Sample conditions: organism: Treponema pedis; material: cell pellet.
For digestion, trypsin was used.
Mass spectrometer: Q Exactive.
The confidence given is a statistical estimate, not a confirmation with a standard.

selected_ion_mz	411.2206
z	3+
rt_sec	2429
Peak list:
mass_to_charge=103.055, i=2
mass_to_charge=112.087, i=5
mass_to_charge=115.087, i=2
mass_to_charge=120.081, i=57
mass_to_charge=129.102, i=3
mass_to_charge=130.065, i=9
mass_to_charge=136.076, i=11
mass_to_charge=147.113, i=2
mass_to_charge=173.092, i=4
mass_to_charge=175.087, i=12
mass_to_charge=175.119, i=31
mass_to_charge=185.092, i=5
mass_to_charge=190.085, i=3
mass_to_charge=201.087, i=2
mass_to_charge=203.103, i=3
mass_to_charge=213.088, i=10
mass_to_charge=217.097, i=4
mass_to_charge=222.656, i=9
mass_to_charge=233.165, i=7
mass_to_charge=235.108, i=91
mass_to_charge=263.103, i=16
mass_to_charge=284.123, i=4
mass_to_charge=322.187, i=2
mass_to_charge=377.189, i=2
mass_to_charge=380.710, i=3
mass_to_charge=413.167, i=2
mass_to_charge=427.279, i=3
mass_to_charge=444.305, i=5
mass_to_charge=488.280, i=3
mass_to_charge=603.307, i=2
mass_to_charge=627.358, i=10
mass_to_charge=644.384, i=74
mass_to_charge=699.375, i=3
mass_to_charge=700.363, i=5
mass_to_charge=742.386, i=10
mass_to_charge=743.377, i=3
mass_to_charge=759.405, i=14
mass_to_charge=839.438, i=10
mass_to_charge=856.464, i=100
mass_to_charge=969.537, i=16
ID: DFLPDAEIRR, 0.99
Mods: none; Elemental formula: C54H86N16O17; Share of listed intensity explained: 83%; Protein match: Histidine--tRNA ligase (hisS, S5ZN09)
Explained peaks: 175.119 [y1], 444.305 [y3], 222.656 [y3^2+], 644.384 [y5], 759.405 [y6], 856.464 [y7], 263.103 [b2], 427.279 [y3-NH3], 627.358 [y5-NH3], 742.386 [y6-NH3], 839.438 [y7-NH3], 235.108 [a2], 173.092 [AE-CO internal], 185.092 [PD-CO internal], 201.087 [AE internal], 213.088 [PD internal], 284.123 [PDA internal], 413.167 [PDAE internal], 112.087 [R-NH3 immonium], 120.081 [F immonium]